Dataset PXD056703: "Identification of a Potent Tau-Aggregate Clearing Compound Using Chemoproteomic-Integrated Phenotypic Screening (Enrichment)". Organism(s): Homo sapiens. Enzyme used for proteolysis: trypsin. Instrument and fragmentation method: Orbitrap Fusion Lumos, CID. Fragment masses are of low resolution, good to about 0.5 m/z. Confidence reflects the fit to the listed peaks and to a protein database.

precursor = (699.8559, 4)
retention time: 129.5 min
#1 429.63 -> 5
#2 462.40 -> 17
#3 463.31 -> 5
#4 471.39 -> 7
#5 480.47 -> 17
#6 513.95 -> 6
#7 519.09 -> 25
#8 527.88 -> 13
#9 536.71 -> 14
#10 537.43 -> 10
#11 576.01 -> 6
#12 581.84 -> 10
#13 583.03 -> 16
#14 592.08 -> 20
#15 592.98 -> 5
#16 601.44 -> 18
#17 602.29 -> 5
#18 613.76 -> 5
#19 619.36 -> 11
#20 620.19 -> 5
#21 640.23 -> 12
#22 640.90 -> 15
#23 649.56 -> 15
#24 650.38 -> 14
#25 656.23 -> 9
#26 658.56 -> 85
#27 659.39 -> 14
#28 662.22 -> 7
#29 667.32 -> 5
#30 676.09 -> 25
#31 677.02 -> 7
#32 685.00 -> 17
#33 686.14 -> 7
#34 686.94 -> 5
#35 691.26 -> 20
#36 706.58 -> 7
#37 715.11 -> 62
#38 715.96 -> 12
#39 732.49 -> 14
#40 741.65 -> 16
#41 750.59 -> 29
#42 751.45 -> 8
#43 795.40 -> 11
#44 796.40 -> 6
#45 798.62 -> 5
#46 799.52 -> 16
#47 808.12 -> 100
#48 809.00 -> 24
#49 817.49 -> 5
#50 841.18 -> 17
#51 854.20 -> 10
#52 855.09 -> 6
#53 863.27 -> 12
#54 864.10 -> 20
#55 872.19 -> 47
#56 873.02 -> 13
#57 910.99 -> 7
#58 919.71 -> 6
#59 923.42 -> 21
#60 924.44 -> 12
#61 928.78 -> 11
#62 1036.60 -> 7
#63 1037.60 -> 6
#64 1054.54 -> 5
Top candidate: EFASHLQQLQDALNELTEEHSK(tmt)
Est. probability: 0.99
Molecular formula: C118[13C]4H191N32[15N]O42
Monoisotopic mass: 2795.3929 Da
Error: +0.6 ppm
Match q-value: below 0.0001
Precursor neutral mass: 2795.394 Da
Residues the ladder does not order: E1-Q8, E15-L16, T17-K22
Assigned peaks:
#1 429.63 -> 5 (?)
#2 462.40 -> 17 (?)
#3 463.31 -> 5 (?)
#4 471.39 -> 7 (?)
#5 480.47 -> 17 (y(6)^2)
#6 513.95 -> 6 (?)
#7 519.09 -> 25 (?)
#8 527.88 -> 13 (b(9)^2)
#9 536.71 -> 14 (?)
#10 537.43 -> 10 (?)
#11 576.01 -> 6 (?)
#12 581.84 -> 10 (y(13)^3)
#13 583.03 -> 16 (?)
#14 592.08 -> 20 (b(10)^2)
#15 592.98 -> 5 (?)
#16 601.44 -> 18 (y(8)^2)
#17 602.29 -> 5 (?)
#18 613.76 -> 5 (?)
#19 619.36 -> 11 (?)
#20 620.19 -> 5 (?)
#21 640.23 -> 12 (?)
#22 640.90 -> 15 (?)
#23 649.56 -> 15 (b(11)^2)
#24 650.38 -> 14 (?)
#25 656.23 -> 9 (?)
#26 658.56 -> 85 (y(9)^2)
#27 659.39 -> 14 (?)
#28 662.22 -> 7 (?)
#29 667.32 -> 5 (b(6)-H2O)
#30 676.09 -> 25 (?)
#31 677.02 -> 7 (?)
#32 685.00 -> 17 (b(12)^2)
#33 686.14 -> 7 (?)
#34 686.94 -> 5 (?)
#35 691.26 -> 20 (?)
#36 706.58 -> 7 (?)
#37 715.11 -> 62 (y(10)^2)
#38 715.96 -> 12 (?)
#39 732.49 -> 14 (b(13)-H2O^2)
#40 741.65 -> 16 (b(13)^2 or y(11)-H2O^2)
#41 750.59 -> 29 (y(11)^2)
#42 751.45 -> 8 (?)
#43 795.40 -> 11 (b(7)-H2O)
#44 796.40 -> 6 (?)
#45 798.62 -> 5 (b(14)^2)
#46 799.52 -> 16 (?)
#47 808.12 -> 100 (y(12)^2)
#48 809.00 -> 24 (?)
#49 817.49 -> 5 (?)
#50 841.18 -> 17 (?)
#51 854.20 -> 10 (?)
#52 855.09 -> 6 (?)
#53 863.27 -> 12 (?)
#54 864.10 -> 20 (?)
#55 872.19 -> 47 (y(13)^2)
#56 873.02 -> 13 (?)
#57 910.99 -> 7 (?)
#58 919.71 -> 6 (?)
#59 923.42 -> 21 (b(8)-H2O)
#60 924.44 -> 12 (b(8)-H2O isotope)
#61 928.78 -> 11 (y(14)^2)
#62 1036.60 -> 7 (b(9)-H2O)
#63 1037.60 -> 6 (?)
#64 1054.54 -> 5 (?)